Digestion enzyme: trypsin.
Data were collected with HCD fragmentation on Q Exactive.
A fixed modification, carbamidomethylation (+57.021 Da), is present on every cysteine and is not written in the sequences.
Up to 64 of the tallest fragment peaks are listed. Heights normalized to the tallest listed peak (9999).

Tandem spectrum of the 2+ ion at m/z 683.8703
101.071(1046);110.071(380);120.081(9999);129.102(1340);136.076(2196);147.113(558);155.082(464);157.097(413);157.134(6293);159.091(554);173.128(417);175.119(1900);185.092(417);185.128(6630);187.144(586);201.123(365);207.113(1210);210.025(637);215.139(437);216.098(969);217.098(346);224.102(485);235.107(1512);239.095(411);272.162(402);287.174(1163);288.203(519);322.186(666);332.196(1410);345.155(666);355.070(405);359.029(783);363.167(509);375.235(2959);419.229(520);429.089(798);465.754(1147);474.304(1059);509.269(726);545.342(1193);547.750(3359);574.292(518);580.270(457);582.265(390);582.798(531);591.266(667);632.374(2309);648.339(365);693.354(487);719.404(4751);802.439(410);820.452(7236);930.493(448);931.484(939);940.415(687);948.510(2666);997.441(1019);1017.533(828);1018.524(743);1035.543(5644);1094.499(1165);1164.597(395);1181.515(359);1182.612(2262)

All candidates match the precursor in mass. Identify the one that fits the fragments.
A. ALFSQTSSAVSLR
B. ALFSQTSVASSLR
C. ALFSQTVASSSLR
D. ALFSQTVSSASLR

A (ALFSQTSSAVSLR). b and y ions matched in the spectrum: 15 for A, 13 for B, 12 for C and 12 for D.

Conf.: almost certain
Assignments:
mz,ion
101.071,immonium Q
120.081,immonium F
157.134,a2
173.128,int. SL-CO
175.119,y1
185.128,b2
201.123,int. SL
207.113,int. FS-CO
216.098,int. SQ
217.098,int. FS-H2O
235.107,int. FS
288.203,y2
332.196,b3
345.155,int. FSQ-H2O
363.167,int. FSQ
375.235,y3
419.229,b4
465.754,y9-H2O^2
474.304,y4
509.269,y10-H2O^2
545.342,y5
582.798,y11-H2O^2
632.374,y6
648.339,b6
719.404,y7
802.439,y8-H2O
820.452,y8
930.493,y9-H2O
931.484,y9-NH3
948.510,y9
1017.533,y10-H2O
1018.524,y10-NH3
1035.543,y10
1164.597,y11-H2O
1182.612,y11